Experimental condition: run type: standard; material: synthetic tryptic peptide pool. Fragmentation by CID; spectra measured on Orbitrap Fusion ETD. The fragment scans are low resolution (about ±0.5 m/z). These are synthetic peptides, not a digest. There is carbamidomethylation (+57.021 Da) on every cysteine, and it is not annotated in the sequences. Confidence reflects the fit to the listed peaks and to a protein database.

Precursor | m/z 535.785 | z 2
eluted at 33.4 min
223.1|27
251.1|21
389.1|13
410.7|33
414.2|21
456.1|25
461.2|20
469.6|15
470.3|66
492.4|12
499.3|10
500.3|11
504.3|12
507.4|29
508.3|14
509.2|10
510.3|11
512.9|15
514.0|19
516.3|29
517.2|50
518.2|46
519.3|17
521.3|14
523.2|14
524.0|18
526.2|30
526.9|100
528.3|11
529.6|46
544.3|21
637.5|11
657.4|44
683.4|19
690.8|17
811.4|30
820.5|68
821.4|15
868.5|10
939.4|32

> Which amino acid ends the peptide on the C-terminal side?
Leucine or isoleucine, L/I.

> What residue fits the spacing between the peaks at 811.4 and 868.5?
They sit 57.1 apart, and that matches glycine (G) (residue mass 57.0).

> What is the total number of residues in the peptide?
It contains 10 residues.

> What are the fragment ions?
m/z 544.3: y6
m/z 657.4: y7 +L
m/z 820.5: y8 +Y
m/z 410.7: y8²⁺
m/z 492.4: y9²⁺ +Y
m/z 251.1: b2 +SY
m/z 414.2: b3 +Y
m/z 683.4: b5 +LR
m/z 811.4: b7 +GA
m/z 868.5: b8 +G
m/z 939.4: b9 +A
m/z 470.3: b9²⁺
m/z 223.1: a2
m/z 499.3: a4
m/z 526.9: parent-H2O²⁺
m/z 821.4: y8 isotope

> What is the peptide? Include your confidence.
1. SYYLRGAGAL (confidence 99%)

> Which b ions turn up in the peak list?
b2, b3, b5, b7, b8 and b9.

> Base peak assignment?
The signal at m/z 526.9 corresponds to parent-H2O²⁺, namely the whole peptide after loss of water.

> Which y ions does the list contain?
y6, y7, y8 and y9.

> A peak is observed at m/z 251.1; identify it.
The ion b2 accounts for m/z 251.1: the first 2 residues (SY), charge 1+.